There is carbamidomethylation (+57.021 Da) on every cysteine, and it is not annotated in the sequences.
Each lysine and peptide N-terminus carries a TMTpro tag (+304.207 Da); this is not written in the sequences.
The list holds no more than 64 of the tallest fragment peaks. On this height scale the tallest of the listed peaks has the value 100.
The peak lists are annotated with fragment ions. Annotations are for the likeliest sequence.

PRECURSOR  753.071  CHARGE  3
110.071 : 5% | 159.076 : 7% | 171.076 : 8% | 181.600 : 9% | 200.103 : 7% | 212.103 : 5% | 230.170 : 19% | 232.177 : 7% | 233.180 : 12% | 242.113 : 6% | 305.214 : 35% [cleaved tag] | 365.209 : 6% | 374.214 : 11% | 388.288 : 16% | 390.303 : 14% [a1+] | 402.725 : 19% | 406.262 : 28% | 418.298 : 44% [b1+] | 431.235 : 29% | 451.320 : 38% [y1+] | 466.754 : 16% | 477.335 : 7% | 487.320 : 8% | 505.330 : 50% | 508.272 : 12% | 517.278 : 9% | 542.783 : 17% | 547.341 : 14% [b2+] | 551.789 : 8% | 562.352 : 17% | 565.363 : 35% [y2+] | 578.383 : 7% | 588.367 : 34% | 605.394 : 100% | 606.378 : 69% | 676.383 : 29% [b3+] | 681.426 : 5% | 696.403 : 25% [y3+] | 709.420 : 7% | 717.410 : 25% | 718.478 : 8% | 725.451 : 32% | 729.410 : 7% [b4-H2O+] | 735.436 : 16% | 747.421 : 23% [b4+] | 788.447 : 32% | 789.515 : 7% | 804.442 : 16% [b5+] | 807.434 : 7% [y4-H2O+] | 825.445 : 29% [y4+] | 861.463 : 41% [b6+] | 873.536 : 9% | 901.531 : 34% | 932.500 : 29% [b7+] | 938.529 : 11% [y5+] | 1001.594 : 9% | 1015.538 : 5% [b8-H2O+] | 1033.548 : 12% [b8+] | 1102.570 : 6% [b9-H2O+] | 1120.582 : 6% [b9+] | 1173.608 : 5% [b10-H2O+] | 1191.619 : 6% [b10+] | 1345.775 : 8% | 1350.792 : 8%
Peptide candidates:
  LEEAGGATSAQIEMNK | confident
Elemental formula: C83[13C]14H163N21[15N]4O33S
Monoisotopic mass: 2256.1917 Da
Intensity explained: 37%
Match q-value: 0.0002
Order not fixed by the main ion series: none
Likely co-fragmented peptide: LSPDAIPGK, charge 2, m/z 753.46; its peaks: b2+ (505.330) | y3+ (605.394) | b4+ (717.410) | y4+ (718.478) | b5+ (788.447) | y5+ (789.515) | b6+ (901.531) | y7+ (1001.594)

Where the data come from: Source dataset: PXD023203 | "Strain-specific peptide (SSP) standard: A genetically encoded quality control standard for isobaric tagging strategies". The material is from Mus musculus. Mouse liver proteins digested with trypsin, peptides labelled with TMTpro 16-plex, pooled 1:1 across channels, C18 SPE; Orbitrap Eclipse LC-MS with hrMS2, SPS-MS3 or RTS-MS3 acquisition, with or without FAIMS. The sample: material: liver; mixed channels: liver from 8 mouse strains (129S1/SvImJ, A/J, C57BL/6J, CAST/EiJ, NOD/ShiLtJ, NZO/HlLtJ, PWK/PhJ, WSB/EiJ). Protein cleavage by trypsin. Which instrument and fragmentation? Orbitrap Eclipse and HCD.